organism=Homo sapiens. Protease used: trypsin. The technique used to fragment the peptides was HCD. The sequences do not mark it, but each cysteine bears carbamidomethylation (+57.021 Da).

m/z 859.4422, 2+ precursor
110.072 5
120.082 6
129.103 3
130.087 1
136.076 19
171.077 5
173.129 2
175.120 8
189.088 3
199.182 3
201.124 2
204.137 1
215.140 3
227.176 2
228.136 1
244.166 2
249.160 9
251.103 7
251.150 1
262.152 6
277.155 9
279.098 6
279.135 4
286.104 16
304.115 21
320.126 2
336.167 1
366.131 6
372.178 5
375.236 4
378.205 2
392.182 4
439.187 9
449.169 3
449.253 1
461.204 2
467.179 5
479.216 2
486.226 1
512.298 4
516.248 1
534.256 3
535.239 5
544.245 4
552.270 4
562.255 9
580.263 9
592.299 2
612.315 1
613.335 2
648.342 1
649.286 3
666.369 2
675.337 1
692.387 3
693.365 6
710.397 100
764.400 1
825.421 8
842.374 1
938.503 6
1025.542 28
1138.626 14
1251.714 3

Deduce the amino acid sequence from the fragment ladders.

In neutral form, the 2+ precursor at m/z 859.4422 has a mass of 1716.870 Da.

y series, C-terminal end first, starting from the mass of water plus a proton (19.018):
y1 175.120: +156.102 = R
y2 262.152: +87.032 = S
y3 375.236: +113.084 = L/I
y4 512.298: +137.062 = H
y6 710.397: +198.099 = possibly P + T (order not shown)
y7 825.421: +115.024 = D
y8 938.503: +113.082 = L/I
y9 1025.542: +87.039 = S
y10 1138.626: +113.084 = L/I
y11 1251.714: +113.088 = L/I
Gap between the last y ion and the whole peptide (MH+): 466.16 = residues left unassigned

b series read N-terminus first; origin at a proton (1.007):
b2 189.088: +188.081 = possibly G + M, or S + T (order not shown)
b3 304.115: +115.027 = tentatively D
b4 467.179: +163.064 = Y
b5 580.263: +113.084 = L/I

So far the sequence reads (188.081 Da)(115.027 Da)YLLSLD(198.099 Da)HLSR, with masses in place of the unread parts. Read L as L or I.

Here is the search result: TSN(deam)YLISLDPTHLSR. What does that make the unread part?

- TS: calculated 188.080, observed 188.081
- N(deam): calculated 115.027, observed 115.027
- PT: calculated 198.100, observed 198.099
Total: 1716.868 Da calculated, 1716.870 Da from the precursor.

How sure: confident, 99%
Assigned peaks:
110.072  Imm-H
136.076  Imm-Y
171.077  b2-H2O
173.129  internal-IS-CO
175.120  y1
189.088  b2
199.182  internal-LI-CO
201.124  internal-IS
227.176  internal-LI
249.160  internal-YL-CO
251.103  internal-N(deam)Y-CO
251.150  internal-HL
262.152  y2
277.155  internal-YL
279.098  internal-N(deam)Y
286.104  b3-H2O
304.115  b3
336.167  internal-PTH
366.131  internal-SN(deam)Y
375.236  y3
392.182  internal-N(deam)YL
439.187  a4
449.169  b4-H2O
449.253  internal-PTHL
467.179  b4
479.216  internal-SN(deam)YL
512.298  y4
552.270  a5
562.255  b5-H2O
580.263  b5
675.337  b6-H2O
692.387  y6-H2O
693.365  y6-NH3
710.397  y6
825.421  y7
938.503  y8
1025.542  y9
1138.626  y10
1251.714  y11